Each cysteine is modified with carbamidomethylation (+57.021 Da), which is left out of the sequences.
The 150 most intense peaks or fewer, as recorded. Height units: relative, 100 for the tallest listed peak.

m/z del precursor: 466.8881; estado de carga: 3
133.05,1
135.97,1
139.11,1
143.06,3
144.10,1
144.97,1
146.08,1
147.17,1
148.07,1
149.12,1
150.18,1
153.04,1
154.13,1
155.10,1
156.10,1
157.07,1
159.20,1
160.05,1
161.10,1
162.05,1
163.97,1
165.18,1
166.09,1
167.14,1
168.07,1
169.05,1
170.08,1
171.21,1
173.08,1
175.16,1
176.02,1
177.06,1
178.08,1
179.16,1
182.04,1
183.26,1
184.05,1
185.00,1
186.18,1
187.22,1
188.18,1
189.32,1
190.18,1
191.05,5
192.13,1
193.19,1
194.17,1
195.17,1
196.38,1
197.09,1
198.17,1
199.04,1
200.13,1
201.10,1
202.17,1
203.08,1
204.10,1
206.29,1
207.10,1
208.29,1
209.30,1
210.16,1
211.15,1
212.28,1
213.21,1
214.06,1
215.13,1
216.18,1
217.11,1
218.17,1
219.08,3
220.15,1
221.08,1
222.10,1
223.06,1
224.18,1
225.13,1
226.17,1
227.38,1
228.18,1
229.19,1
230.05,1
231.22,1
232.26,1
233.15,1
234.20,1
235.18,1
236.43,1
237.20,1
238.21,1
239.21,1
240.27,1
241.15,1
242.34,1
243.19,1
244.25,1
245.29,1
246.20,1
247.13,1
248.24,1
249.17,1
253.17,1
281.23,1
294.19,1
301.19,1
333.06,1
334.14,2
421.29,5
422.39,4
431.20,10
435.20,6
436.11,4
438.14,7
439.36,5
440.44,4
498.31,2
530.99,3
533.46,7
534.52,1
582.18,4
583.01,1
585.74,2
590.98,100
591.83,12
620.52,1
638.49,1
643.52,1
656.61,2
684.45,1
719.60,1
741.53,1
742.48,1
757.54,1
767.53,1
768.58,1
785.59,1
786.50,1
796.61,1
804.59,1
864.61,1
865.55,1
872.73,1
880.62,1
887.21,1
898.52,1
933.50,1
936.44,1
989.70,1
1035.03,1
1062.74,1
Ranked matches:
* SMN[+0.9840]GKPM[+15.9949]GGSFLR (probable)
Matched intensity: 54%
Bonds covered: 4 of 12
Annotated peaks:
y(11)++	590.98
y(12)+++	438.14
y(10)++	533.46
y(3)	435.20
a(2)	191.05
b(2)	219.08

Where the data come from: In terms of species, the sample is from Arabidopsis thaliana. The digesting enzyme was trypsin. Source instrument: LTQ Orbitrap Velos. MS2 resolution: low (0.5 m/z tolerance).